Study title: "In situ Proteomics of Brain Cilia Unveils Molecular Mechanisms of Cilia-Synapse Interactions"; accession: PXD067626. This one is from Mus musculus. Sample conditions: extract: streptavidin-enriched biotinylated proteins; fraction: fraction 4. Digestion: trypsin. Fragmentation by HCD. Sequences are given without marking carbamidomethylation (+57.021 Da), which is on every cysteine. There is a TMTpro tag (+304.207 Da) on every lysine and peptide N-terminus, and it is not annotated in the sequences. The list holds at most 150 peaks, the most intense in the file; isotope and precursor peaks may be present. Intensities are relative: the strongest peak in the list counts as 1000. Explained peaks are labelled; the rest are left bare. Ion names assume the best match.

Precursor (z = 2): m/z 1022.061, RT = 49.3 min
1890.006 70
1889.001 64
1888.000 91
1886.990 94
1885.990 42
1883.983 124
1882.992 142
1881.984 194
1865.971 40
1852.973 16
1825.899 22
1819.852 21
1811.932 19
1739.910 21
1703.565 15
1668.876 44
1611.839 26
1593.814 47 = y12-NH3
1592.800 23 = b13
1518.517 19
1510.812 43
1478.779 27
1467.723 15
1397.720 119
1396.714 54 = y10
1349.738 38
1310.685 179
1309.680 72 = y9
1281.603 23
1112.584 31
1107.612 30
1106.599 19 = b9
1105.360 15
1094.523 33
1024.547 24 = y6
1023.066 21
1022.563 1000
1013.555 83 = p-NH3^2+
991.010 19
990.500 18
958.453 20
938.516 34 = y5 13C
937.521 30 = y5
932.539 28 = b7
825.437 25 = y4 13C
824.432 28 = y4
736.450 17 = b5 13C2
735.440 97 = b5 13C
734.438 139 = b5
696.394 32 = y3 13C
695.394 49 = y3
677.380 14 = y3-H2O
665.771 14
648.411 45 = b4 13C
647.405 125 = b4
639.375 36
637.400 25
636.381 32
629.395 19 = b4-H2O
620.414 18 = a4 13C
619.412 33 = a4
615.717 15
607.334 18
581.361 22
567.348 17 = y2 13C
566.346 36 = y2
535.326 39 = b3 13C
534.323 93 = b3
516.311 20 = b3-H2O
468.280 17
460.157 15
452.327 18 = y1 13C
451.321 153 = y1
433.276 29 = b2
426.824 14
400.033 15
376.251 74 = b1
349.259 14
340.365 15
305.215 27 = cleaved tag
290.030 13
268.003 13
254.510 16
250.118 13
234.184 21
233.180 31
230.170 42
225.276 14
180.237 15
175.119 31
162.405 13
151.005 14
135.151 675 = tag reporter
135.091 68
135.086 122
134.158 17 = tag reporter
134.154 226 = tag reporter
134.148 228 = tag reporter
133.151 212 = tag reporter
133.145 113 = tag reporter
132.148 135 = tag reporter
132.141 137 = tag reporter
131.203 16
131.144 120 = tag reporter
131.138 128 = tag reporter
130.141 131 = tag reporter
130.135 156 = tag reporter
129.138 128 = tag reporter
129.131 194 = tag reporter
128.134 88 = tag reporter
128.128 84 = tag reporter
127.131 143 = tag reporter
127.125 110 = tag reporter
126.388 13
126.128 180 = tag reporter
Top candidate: AGTISPTSSLEEDK (almost certain)
Molecular formula: C75[13C]14H149N17[15N]4O32
Explained intensity: 58%
Source protein: Microtubule-associated protein 1A (Map1a, Q9QYR6)
Location: 891-904
Species: Mus musculus
Specificity: one end was not made by the enzyme
Order not shown by the fragments: P6-T7